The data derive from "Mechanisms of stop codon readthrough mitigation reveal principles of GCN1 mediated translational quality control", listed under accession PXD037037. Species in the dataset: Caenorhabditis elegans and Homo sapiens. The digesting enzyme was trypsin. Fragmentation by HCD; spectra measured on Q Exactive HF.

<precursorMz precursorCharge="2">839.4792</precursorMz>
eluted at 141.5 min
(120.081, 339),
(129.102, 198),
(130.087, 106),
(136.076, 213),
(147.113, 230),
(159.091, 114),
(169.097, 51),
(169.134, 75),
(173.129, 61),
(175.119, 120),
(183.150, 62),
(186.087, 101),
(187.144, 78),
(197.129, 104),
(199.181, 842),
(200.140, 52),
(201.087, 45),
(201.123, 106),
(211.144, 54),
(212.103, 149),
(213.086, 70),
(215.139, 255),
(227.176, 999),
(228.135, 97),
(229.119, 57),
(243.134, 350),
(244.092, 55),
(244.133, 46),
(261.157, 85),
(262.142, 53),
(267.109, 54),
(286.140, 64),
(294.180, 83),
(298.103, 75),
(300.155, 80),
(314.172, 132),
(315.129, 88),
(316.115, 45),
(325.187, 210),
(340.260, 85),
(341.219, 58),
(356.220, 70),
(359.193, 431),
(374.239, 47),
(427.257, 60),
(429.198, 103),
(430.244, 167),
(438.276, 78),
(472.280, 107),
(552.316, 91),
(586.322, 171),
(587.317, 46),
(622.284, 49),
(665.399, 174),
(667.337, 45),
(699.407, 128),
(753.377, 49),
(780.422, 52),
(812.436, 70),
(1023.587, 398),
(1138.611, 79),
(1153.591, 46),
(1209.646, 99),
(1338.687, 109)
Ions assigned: 147.113 (y1 +K), 262.142 (y2 +D), 359.193 (y3 +P), 472.280 (y4 +L), 586.322 (y5 +N), 699.407 (y6 +I), 1023.587 (y9 +PNI), 1138.611 (y10 +D), 1209.646 (y11 +A), 1338.687 (y12 +E), 227.176 (b2 +LL), 340.260 (b3 +I), 129.102 (y1-H2O), 130.087 (y1-NH3), 244.133 (y2-H2O), 199.181 (a2), 183.150 (internal LP-CO), 200.140 (internal NI-CO), 201.087 (internal EA), 211.144 (internal LP), 212.103 (internal PN), 213.086 (internal DP), 215.139 (internal IE-CO), 228.135 (internal NI), 243.134 (internal IE), 298.103 (internal EAD-H2O), 314.172 (internal IEA), 316.115 (internal EAD), 325.187 (internal PNI), 341.219 (internal NII), 356.220 (internal LIE), 427.257 (internal LIEA), 429.198 (internal IEAD), 552.316 (internal PNIIN), 665.399 (internal PNIINL)
Top candidate: LLIEADPNIINLPDK (high)
PTMs: none; Share of listed intensity explained: 71%; Cleavages seen: 11 of 14; Organism: Caenorhabditis elegans; Precursor neutral mass: 1676.944 Da